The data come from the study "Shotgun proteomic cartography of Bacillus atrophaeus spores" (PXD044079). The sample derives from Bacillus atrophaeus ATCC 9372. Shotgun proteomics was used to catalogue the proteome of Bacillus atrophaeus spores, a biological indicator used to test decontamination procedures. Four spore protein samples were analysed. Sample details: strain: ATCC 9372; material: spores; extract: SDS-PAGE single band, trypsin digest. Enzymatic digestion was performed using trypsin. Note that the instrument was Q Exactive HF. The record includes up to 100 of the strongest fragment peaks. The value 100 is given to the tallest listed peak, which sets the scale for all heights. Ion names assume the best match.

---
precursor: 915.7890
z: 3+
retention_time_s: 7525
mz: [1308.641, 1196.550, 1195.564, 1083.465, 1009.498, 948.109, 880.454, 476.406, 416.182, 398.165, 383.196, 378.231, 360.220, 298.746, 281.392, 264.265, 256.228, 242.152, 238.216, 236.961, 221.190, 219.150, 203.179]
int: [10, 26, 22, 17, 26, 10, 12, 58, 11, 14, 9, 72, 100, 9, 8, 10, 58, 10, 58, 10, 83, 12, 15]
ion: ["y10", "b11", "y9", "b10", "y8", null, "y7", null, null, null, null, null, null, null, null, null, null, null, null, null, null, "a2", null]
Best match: VFPGHSEEEAIQLLWEEIFNTTR
Estimated probability: 0.90
Alternative assignments: none found
Calculated monoisotopic mass: 2744.3446 Da
Precursor mass error: +0.2 ppm
Share of listed intensity explained: 19%
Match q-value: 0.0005
Protein: Aminopeptidase (BATR1942_04990, A0ABM5LW09)
Residues: 156-178
Order not fixed by the main ion series: V1-A10, Q12-L13, E17-R23